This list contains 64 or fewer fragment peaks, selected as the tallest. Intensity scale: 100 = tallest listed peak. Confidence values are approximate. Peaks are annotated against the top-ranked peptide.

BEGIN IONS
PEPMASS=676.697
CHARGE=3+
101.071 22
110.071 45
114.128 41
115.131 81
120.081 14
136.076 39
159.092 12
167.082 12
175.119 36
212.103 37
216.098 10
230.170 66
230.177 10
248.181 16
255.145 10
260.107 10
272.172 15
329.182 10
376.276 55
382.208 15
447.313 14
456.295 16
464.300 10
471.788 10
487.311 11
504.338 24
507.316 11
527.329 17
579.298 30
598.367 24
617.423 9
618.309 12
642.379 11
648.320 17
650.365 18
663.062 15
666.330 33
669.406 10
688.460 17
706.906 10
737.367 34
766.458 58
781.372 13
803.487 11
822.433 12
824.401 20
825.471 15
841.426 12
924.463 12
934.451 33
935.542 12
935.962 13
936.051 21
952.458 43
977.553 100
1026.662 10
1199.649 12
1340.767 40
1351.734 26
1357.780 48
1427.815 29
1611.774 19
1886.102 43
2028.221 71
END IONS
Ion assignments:
  101.071 imm Q
  120.081 imm F
  175.119 y1
  230.170 cleaved tag
  255.145 y2-NH3
  272.172 y2
  382.208 PAAAA internal
  456.295 y4
  527.329 y5
  579.298 b3
  598.367 y6
  648.320 b4-H2O
  666.330 b4
  669.406 y7
  737.367 b5
  766.458 y8
  824.401 b6
  924.463 a7
  934.451 b7-H2O
  952.458 b7
  977.553 y10
Rank 1: (+229.16)-SFDSASQVPNPAAAAIPR
Est. probability: 99%
PTMs: a TMT 6/10/11-plex tag on the N-terminus
Calculated mass: 2027.0639 Da
Share of listed intensity explained: 40%
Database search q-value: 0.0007
From protein: Cytospin-A (SPECC1L, Q69YQ0)
Organism: Homo sapiens
Measured neutral mass: 2027.069 Da

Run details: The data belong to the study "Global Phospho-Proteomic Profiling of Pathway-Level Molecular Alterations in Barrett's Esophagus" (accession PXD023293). The sample was sourced from Homo sapiens. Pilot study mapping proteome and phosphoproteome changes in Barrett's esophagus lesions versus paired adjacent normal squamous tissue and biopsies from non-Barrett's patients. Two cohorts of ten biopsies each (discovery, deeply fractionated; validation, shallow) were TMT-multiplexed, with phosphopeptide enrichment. The sample: material: esophageal biopsy; multiplexed: Barrett's esophagus, paired adjacent normal and non-Barrett's control biopsies. Proteins were subjected to digestion with trypsin. The instrument used was Q Exactive HF-X. These are deconvoluted peaks, so an ion of higher charge, the precursor included, can appear at its 1+ m/z.